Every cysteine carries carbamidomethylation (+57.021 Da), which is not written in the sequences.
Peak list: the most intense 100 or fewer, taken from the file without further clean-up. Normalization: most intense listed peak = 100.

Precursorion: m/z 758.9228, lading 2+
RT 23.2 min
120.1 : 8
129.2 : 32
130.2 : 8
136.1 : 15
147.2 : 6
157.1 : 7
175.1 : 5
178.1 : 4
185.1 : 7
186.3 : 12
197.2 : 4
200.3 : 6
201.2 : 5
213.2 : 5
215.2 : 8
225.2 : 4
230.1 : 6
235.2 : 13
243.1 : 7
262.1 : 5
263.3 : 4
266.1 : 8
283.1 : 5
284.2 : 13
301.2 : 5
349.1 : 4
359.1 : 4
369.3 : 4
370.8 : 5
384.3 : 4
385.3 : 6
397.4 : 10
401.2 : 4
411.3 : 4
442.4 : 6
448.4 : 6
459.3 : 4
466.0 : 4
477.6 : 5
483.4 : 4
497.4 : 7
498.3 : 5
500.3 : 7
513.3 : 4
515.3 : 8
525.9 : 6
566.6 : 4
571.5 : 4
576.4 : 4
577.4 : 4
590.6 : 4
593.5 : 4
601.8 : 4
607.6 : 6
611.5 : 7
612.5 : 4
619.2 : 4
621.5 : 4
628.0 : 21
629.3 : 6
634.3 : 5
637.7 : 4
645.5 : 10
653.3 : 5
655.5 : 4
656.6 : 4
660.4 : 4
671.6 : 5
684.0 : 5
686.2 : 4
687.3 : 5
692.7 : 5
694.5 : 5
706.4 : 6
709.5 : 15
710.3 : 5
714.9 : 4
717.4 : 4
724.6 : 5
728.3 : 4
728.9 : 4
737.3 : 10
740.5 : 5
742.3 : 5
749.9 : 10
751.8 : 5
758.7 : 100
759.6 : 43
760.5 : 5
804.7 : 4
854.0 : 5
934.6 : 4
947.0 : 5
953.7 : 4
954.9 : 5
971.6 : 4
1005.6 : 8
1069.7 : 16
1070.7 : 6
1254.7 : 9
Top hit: VYGKDETLLTLHK (confidence 99%)
Error: +0.9 ppm
Share of listed intensity explained: 25%
Backbone bonds with an ion: 8 of 12
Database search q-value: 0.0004
Order not fixed by the main ion series: G3-K4, D5-T7, L9-T10
Peak assignments: 129.2 y1-H2O, 628.0 y11 2+, 1069.7 y9, 709.5 y12 2+, 136.1 Imm-Y, 284.2 y2, 235.2 a2, 749.9 p-H2O 2+, 397.4 y3, 1254.7 y11, 611.5 y5, 1070.7 y9 13C, 448.4 b4, 147.2 y1, 724.6 y6, 593.5 y5-H2O

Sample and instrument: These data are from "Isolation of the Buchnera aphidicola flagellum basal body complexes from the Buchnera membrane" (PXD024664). The sample under study is from Buchnera aphidicola str. APS (Acyrthosiphon pisum). Tests a procedure to isolate flagellum basal body complexes from the membrane of the aphid endosymbiont Buchnera aphidicola. Samples were taken at five successive purification steps (lysate, pH 10, first spin, third spin, final pellet) and analysed by proteomics to follow the enrichment of flagellum-related proteins. Proteins were subjected to digestion with trypsin. Mass spectrometer used: Orbitrap Fusion. Fragment tolerance: 0.5 m/z.